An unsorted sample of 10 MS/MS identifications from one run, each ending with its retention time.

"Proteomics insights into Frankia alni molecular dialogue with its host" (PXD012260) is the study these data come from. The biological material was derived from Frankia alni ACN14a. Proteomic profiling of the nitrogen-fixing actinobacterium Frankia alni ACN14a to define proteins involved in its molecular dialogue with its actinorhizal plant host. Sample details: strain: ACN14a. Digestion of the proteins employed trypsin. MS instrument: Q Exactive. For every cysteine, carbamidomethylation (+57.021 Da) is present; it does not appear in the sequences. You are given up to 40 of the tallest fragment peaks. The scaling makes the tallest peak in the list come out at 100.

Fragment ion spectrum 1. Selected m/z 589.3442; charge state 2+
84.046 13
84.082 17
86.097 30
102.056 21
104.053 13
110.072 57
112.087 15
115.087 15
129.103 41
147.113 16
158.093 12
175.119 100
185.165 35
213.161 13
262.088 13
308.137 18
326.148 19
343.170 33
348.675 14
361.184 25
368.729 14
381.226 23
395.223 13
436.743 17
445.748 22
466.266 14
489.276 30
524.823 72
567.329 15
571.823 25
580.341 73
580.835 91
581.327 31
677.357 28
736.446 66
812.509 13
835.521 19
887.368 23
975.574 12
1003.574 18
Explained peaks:
  84.046 imm(E-H2O)
  86.097 imm(L/I)
  102.056 a1
  110.072 imm(H)
  112.087 imm(R-NH3)
  158.093 y1-NH3
  175.119 y1
  326.148 b3-NH3
  343.170 b3
  368.729 y6++
  395.223 b7++
  436.743 b8-H2O++
  445.748 b8++
  524.823 y9++
  580.341 precursor-H2O++
  580.835 precursor-NH3++
  736.446 y6
  835.521 y7
  975.574 a9
  1003.574 b9
Proposed sequence: EGRVPLHTLR (prob. 99%)
Retention time: 18.5 min

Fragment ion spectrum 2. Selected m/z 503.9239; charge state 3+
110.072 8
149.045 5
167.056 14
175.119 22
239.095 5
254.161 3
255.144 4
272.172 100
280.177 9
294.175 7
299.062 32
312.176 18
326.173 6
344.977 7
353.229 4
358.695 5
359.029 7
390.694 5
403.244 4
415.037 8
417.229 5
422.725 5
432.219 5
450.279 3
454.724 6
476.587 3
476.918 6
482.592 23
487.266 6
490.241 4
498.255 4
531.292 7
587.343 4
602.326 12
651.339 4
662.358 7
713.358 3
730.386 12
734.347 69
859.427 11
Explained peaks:
  110.072 imm(H)
  175.119 y1
  326.173 b5++
  353.229 b3-CH4SO
  390.694 b6++
  417.229 b3
  432.219 y3
  450.279 b4-CH4SO
  454.724 b7++
  482.592 precursor-CH4SO+++
  490.241 b8++
  498.255 precursor-NH3+++
  531.292 y4
  587.343 b5-CH4SO
  602.326 y5
  651.339 b5
  713.358 y6-NH3
  730.386 y6
  859.427 y7
Proposed sequence: RLM(+15.99)PHEQAVQER (prob. 99%)
Retention time: 10.9 min

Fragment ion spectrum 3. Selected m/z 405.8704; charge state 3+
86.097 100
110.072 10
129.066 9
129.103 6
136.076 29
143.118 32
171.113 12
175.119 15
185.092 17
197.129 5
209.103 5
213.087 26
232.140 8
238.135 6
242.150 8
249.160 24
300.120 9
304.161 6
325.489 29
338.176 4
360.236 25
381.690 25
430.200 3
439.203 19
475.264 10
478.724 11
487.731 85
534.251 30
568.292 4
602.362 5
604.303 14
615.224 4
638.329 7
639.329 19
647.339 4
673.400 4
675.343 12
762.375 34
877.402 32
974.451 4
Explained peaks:
  86.097 imm(L/I)
  129.066 b2
  143.118 GL-CO internal
  171.113 GL internal
  175.119 y1
  185.092 PD-CO internal
  213.087 PD internal
  232.140 y2
  238.135 y4++
  242.150 b3
  300.120 PDS internal
  325.489 y9+++
  338.176 y6++
  360.236 y3
  381.690 y7++
  430.200 y8-H2O++
  439.203 y8++
  475.264 y4
  478.724 y9-H2O++
  487.731 y9++
  604.303 y5
  615.224 PDSAED internal
  675.343 y6
  762.375 y7
  877.402 y8
  974.451 y9
Proposed sequence: AGLPDSAEDKGR (prob. 99%)
Retention time: 14.8 min

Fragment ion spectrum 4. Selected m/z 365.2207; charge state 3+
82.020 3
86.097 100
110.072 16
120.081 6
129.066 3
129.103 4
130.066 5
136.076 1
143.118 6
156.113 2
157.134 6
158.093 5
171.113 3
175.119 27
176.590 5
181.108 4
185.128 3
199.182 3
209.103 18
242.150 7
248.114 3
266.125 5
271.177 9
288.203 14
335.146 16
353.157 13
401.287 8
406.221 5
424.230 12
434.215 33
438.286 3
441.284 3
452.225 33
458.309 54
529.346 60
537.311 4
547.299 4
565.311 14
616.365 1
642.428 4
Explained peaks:
  86.097 imm(L/I)
  110.072 imm(H)
  129.066 AG internal
  143.118 GL-CO internal
  157.134 LA-CO internal
  158.093 y1-NH3
  171.113 GL internal
  175.119 y1
  181.108 a2
  185.128 LA internal
  209.103 b2
  242.150 LAG internal
  248.114 b3-H2O
  266.125 b3
  271.177 y2-NH3
  288.203 y2
  335.146 b4-H2O
  353.157 b4
  401.287 y3
  424.230 a5
  434.215 b5-H2O
  441.284 y4-NH3
  452.225 b5
  458.309 y4
  529.346 y5
  537.311 a6
  547.299 b6-H2O
  565.311 b6
  642.428 y6
Proposed sequence: HAGSVLAGLLR (prob. 99%)
Retention time: 42.4 min

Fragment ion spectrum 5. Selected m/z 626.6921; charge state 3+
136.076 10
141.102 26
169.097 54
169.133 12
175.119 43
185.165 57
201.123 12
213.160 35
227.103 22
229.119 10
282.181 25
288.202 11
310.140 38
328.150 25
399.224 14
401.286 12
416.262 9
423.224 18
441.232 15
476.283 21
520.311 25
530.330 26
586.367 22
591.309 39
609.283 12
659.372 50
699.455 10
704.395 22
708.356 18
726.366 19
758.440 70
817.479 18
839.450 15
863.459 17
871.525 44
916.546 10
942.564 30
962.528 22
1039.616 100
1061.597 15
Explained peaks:
  141.102 PA-CO internal
  169.097 PA internal
  175.119 y1
  185.165 a2
  201.123 VE-CO internal
  213.160 b2
  227.103 PE internal
  229.119 VE internal
  282.181 IPA internal
  288.202 y2
  310.140 PET-H2O internal
  328.150 PET internal
  399.224 b4
  401.286 y3
  441.232 PETI internal
  520.311 y9++
  530.330 y4
  659.372 y5
  708.356 b7-H2O
  726.366 b7
  758.440 y6
  839.450 b8
  871.525 y7
  942.564 y8
  1039.616 y9
Proposed sequence: IVADPETIPAIVEELLR (prob. 99%)
Likely interfering peptide: LVELGHDVVVLLDSITR, charge 3, m/z 626.70; its peaks: y4 476.283, y5 591.309, y6 704.395, y7 817.479, b8 863.459, y8 916.546, b9 962.528, b10 1061.597
Retention time: 60.2 min

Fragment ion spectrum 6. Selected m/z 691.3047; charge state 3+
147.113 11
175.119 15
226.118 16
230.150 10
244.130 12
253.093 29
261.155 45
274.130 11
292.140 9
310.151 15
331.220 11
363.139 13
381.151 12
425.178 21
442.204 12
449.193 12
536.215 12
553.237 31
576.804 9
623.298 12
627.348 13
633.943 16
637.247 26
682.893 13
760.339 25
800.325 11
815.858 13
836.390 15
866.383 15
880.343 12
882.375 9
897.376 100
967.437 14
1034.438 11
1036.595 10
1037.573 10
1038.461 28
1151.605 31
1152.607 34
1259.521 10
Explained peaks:
  147.113 y1
  226.118 QP internal
  244.130 y2-NH3
  253.093 HD internal
  261.155 y2
  292.140 b3-H2O
  310.151 b3
  381.151 HDQ internal
  425.178 b4
  449.193 y7++
  536.215 y4
  553.237 b5
  623.298 PSVMAH internal
  633.943 y16+++
  760.339 y13++
  800.325 y6
  815.858 y14-NH3++
  836.390 b8
  880.343 y7-NH3
  897.376 y7
  967.437 b9
  1034.438 y8
  1038.461 b10
Proposed sequence: ATHDQPSVMAHPYTCDNK (prob. 99%)
Retention time: 19.7 min

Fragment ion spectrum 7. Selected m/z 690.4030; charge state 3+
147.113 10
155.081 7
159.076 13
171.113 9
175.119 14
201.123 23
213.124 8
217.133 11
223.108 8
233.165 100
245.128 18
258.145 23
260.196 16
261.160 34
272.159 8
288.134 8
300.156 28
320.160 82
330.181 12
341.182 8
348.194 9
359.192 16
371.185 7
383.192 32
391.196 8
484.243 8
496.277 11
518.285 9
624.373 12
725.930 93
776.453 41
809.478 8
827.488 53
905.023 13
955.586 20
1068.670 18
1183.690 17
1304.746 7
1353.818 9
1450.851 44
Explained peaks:
  147.113 y1
  155.081 PG internal
  159.076 SA internal
  171.113 AV internal
  201.123 VT internal
  233.165 a2
  258.145 SAV internal
  260.196 y2
  261.160 b2
  272.159 AVT internal
  330.181 b3-H2O
  348.194 b3
  359.192 SAVT internal
  383.192 PGLD internal
  496.277 PGLDI internal
  518.285 y4
  624.373 PGLDIK internal
  725.930 y13++
  776.453 b15++
  809.478 y7-H2O
  827.488 y7
  905.023 y17++
  955.586 y8
  1068.670 y9
  1183.690 y10
  1353.818 y12
  1450.851 y13
Proposed sequence: LFSAVTPGLDIKPLVEELK (prob. 99%)
Retention time: 56.8 min

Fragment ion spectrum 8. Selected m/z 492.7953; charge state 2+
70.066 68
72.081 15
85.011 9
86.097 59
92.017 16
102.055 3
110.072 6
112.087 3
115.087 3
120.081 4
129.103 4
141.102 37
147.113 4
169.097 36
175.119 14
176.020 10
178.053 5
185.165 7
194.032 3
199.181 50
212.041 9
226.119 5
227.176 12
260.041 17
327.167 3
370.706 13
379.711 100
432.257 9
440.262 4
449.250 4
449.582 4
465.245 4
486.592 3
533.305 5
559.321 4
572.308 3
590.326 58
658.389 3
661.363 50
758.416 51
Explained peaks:
  70.066 imm(P)
  86.097 imm(L/I)
  112.087 imm(R-NH3)
  141.102 PA-CO internal
  169.097 PA internal
  175.119 y1
  199.181 a2
  226.119 PAG internal
  227.176 b2
  327.167 PAGT internal
  370.706 y8-H2O++
  379.711 y8++
  432.257 y4
  533.305 y5
  590.326 y6
  661.363 y7
  758.416 y8
Proposed sequence: LIPAGTGISR (prob. 99%)
Retention time: 30.1 min

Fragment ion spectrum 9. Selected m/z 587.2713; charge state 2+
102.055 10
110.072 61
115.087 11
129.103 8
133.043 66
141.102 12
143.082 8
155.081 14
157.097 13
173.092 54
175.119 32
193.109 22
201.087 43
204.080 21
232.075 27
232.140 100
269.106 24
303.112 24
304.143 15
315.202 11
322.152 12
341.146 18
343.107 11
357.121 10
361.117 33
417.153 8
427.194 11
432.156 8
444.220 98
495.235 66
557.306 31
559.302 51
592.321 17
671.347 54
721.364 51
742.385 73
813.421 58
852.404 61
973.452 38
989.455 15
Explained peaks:
  102.055 imm(E)
  115.087 AA-CO internal
  133.043 imm(C(cam))
  143.082 AA internal
  173.092 a2
  175.119 y1
  201.087 b2
  204.080 CA-CO internal
  232.075 CA internal
  232.140 y2
  303.112 CAA internal
  343.107 b3-H2O
  361.117 b3
  417.153 CAAN internal
  427.194 y4-NH3
  432.156 b4
  444.220 y4
  557.306 y5
  671.347 y6
  742.385 y7
  813.421 y8
  973.452 y9
Proposed sequence: AECAANLPDGR (prob. 99%)
Likely interfering peptide: SPHMEAFQAR, charge 2, m/z 587.28; its peaks: b3 322.152, y5 592.321, y6 721.364, y7 852.404
Retention time: 22.0 min

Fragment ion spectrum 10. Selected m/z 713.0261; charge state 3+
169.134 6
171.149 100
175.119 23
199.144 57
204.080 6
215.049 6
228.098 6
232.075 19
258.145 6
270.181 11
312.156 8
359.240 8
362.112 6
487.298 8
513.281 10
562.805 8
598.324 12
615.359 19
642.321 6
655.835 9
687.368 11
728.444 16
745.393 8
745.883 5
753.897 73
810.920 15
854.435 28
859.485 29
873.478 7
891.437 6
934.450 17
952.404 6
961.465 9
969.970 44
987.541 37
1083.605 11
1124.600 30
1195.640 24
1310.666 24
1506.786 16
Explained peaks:
  171.149 a2
  175.119 y1
  199.144 b2
  204.080 AC-CO internal
  232.075 AC internal
  270.181 b3
  312.156 PVD internal
  359.240 y3
  362.112 CSN internal
  487.298 y4
  562.805 y9++
  598.324 y10++
  615.359 y5
  655.835 y11++
  728.444 y6
  753.897 y13++
  810.920 y14++
  854.435 y15++
  859.485 y7
  934.450 y16++
  961.465 y17-NH3++
  969.970 y17++
  987.541 y8
  1124.600 y9
  1195.640 y10
  1310.666 y11
  1506.786 y13
Proposed sequence: VVACSNPVDAHQMIQQAIR (prob. 99%)
Retention time: 41.9 min